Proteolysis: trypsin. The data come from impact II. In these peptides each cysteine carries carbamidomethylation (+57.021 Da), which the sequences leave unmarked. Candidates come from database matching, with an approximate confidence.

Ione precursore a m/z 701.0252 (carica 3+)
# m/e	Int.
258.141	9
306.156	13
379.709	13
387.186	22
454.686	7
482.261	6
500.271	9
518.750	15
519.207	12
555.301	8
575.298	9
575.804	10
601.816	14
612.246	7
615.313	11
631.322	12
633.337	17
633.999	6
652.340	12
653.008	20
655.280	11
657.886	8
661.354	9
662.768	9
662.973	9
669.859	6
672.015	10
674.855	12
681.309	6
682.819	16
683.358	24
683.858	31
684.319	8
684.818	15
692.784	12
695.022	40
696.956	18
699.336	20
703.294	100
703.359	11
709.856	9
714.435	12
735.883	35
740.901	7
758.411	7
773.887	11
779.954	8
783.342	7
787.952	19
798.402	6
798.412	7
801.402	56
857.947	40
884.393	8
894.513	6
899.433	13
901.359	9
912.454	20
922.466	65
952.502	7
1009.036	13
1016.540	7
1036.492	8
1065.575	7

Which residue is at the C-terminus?
R, arginine.

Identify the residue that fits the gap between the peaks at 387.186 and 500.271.
With a residue mass of 113.084, leucine or isoleucine (L/I) matches the gap of 113.085.

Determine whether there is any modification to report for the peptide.
No modification to report.

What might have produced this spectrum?
  SGIELMAHLLHTDQPWPR | near certain

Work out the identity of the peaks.
922.466 is y15^2, 801.402 is y13^2, 695.022 is precursor-H2O^3, 857.947 is y14^2, 735.883 is y12^2, 683.358 is y5, 387.186 is b4, 653.008 is y16^3, 518.750 is y8^2, 601.816 is b11^2, 899.433 is y7, 652.340 is b12^2, 615.313 is y15^3, 773.887 is b14^2, 575.804 is y9^2 M+1, 672.015 is y17^3, 500.271 is b5, 258.141 is b3, 575.298 is y9^2, 709.856 is b13^2, 555.301 is y4, 1036.492 is y8, 1065.575 is b10, 952.502 is b9, 482.261 is b5-H2O